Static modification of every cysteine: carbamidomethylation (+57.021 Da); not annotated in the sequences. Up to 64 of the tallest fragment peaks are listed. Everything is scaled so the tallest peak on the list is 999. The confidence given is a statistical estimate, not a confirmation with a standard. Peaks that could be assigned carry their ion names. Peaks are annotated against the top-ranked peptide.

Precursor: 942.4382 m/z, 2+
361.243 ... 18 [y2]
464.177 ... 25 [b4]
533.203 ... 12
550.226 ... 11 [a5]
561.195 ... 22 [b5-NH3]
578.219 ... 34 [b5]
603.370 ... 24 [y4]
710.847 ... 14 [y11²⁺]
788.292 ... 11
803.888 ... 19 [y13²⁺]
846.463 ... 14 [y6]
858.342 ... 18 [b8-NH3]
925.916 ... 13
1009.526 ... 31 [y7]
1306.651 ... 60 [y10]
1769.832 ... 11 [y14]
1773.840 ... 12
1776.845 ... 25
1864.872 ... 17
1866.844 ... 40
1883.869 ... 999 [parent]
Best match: NYGENPEAYNEELK[hydroxyisobutyryl]K
Assignment confidence: very likely, 85%
Mods: hydroxyisobutyrylation on K14; Calculated monoisotopic mass: 1882.8585 Da; Precursor error: +1.8 ppm; Explained intensity: 91%; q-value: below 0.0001; Protein's organism: Mus musculus; Measured neutral mass: 1882.862 Da; Order not fixed by the main ion series: G3-E4, P6-A8, N10-E11, E12-L13, K14-K15

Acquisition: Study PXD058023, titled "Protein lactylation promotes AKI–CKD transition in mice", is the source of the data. Organism(s): Mus musculus. Kidney tissue ground in liquid nitrogen and lysed in 8 M urea with deacetylase inhibitors (NAM, TSA). Proteins reduced with DTT, alkylated with iodoacetamide and digested with trypsin. Lactyl-lysine peptides enriched, analysed by LC-MS/MS on a timsTOF Pro. Sample conditions: material: kidney. Protein cleavage by trypsin. These spectra were measured on timsTOF Pro. The peak lists were processed by MaxQuant, which moves fragments of known charge to their 1+ m/z.